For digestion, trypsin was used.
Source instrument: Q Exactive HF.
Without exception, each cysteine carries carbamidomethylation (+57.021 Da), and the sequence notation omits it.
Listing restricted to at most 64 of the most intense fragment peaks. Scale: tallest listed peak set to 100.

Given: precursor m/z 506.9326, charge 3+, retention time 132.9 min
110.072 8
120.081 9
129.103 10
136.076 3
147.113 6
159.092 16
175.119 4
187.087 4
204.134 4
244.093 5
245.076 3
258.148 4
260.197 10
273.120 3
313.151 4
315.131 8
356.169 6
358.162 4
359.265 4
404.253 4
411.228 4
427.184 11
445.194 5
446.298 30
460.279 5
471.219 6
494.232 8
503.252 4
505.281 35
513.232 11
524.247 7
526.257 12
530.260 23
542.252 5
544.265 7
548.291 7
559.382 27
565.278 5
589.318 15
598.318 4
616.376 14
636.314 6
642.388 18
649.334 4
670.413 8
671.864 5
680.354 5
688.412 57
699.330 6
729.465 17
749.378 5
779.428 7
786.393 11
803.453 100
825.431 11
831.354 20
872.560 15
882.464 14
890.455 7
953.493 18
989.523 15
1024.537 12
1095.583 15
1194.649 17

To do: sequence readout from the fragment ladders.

The precursor appears at m/z 506.9326 with charge 3+; its neutral mass is 1517.776 Da.

Series: y; read from: C-terminus; start: water plus a proton (19.018):
y1 147.113: +128.095 = K
y2 260.197: +113.084 = L/I
y3 359.265: +99.068 = V
y4 446.298: +87.033 = S
y5 559.382: +113.084 = L/I
y7 803.453: +244.071 = a gap that fits D + E, or M(+15.99) + P (order open)
y8 989.523: +186.070 = W
Subtract the last y ion from the whole peptide (MH+): 529.26 = a stretch that the mass alone does not identify

Here is the b series, read from the N-terminus and starting from a proton (1.007):
b 530.260: +529.253 = a stretch that the mass alone does not identify
b 831.354: +301.094 = a gap that fits D + W (order open)

b 831.354 plus y 803.453 differs from the neutral mass plus two protons by 115.02 = D
b 831.354 plus y 559.382 differs from the neutral mass plus two protons by 129.05 = E

Sequence with mass gaps: [gap 529.253]WDELSVLK. Each L may be isoleucine.

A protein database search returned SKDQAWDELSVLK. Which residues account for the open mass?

- SKDQA: calculated 529.250, observed 529.253
Whole peptide: calculated 1517.773 Da, measured 1517.776.

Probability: 99%
Peak annotations: 147.11 y1, 260.20 y2, 359.27 y3, 446.30 y4, 559.38 y5, 803.45 y7, 989.52 y8, 530.26 b5, 831.35 b7, 129.10 y1-18, 670.41 y6-18, 313.15 b3-18, 513.23 b5-17, 244.09 int(DQ), 245.08 int(DE), 315.13 int(DQA), 358.16 int(DEL), 445.19 int(DELS), 159.09 immonium W